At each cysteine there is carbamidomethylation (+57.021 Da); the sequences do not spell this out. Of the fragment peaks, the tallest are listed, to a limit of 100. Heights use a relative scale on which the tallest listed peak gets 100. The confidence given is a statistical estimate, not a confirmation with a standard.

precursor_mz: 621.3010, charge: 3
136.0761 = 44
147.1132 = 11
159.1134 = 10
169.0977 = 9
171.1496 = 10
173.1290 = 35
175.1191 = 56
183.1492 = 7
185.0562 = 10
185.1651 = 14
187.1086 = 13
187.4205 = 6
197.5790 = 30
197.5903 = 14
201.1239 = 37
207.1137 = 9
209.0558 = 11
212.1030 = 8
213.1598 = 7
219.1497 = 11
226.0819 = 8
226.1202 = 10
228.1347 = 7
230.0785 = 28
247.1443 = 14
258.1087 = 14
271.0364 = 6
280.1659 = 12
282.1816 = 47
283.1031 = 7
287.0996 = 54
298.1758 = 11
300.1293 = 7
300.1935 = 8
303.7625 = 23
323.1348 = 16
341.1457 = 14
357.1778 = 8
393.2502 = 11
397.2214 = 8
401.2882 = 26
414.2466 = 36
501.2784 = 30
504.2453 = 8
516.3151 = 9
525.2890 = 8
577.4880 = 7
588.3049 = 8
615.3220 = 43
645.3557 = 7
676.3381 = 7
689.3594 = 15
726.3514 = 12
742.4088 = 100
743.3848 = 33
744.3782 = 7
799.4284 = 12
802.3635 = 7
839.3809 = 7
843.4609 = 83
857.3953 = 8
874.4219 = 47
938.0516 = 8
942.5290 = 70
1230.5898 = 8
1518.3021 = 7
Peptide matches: {"DNGVFVQEVMQNSPAAR": "99%"}
Chemical formula: C78H124N24O27S; Calculated monoisotopic mass: 1860.8788 Da; Precursor mass error: +1.2 ppm; Source protein: AHNAK nucleoprotein (AHNAK, A0A3Q2HJF2); Organism: Equus caballus; Observed mass: 1860.881 Da; Order not shown by the fragments: D1-N2, V4-V6, Q7-V9, P14-A16
Annotation:
y1 175.1191
b2 230.0785
b3 287.0996
internal VQE 357.1778
y4-NH3 397.2214
y4 414.2466
y5 501.2784
internal FVQE 504.2453
y6 615.3220
y7-NH3 726.3514
y7 743.3848
y8-NH3 857.3953
y8 874.4219
y11 1230.5898

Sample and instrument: Origin (species): Equus caballus. Label-free proteomics of horse cheek tooth dental pulp to characterise protein changes with ageing and dental disease. Teeth came from mature adult, old healthy and diseased (apical infection) horses, with old healthy teeth as age-matched controls for disease. Digestion was done with trypsin. Data acquired on Q Exactive HF.